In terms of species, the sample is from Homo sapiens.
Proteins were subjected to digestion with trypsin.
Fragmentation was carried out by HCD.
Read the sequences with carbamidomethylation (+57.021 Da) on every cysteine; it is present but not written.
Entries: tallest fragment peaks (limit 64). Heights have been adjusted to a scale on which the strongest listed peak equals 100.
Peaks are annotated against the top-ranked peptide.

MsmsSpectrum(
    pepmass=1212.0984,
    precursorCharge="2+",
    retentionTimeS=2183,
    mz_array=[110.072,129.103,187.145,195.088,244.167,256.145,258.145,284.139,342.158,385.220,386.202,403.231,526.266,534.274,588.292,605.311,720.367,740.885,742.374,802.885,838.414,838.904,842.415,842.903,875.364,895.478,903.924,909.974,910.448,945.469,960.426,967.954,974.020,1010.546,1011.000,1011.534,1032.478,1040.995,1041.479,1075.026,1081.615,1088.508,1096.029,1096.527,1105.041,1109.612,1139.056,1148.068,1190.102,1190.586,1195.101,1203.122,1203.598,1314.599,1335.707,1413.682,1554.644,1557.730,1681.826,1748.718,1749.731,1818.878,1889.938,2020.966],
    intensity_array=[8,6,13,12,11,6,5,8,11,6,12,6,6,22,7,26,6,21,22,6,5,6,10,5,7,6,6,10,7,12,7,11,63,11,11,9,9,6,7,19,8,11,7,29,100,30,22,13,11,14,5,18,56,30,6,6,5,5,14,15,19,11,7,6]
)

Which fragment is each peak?
403.231 [y3], 534.274 [y4], 605.311 [y5], 742.374 [y6], 1088.508 [y9], 1314.599 [y11], 1413.682 [y12], 842.415 [y14^2], 1105.041 [y18^2], 1010.546 [b8], 1109.612 [b9], 1335.707 [b11], 1681.826 [b14], 1818.878 [b15], 1889.938 [b16], 945.469 [b16^2], 2020.966 [b17], 1011.000 [b17^2], 1075.026 [b18^2], 1139.056 [b19^2], 129.103 [y1-18], 258.145 [y2-17], 385.220 [y3-18], 386.202 [y3-17], 588.292 [y5-17], 1096.029 [y18-18^2], 1096.527 [y18-17^2], 187.145 [a2], 1081.615 [a9], 1203.598 [precursor-17^2], 256.145 [PW-28 internal], 284.139 [PW internal], 526.266 [PWLE internal], 110.072 [imm. H]

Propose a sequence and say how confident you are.
TIPWLENRVPENTMHAMQQK (probable, 90%)

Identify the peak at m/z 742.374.
The peak at m/z 742.374 comes from y6, that is, the last 6 residues (HAMQQK), charge 1+.

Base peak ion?
Identity of m/z 1105.041: y18^2 - the last 18 residues (PWLENRVPENTMHAMQQK), charge 2+.

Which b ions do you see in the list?
b8, b9, b11, b14, b15, b16, b17, b18 and b19.

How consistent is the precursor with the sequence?
Calculation gives m/z 1212.1016, hence an error of -2.6 ppm.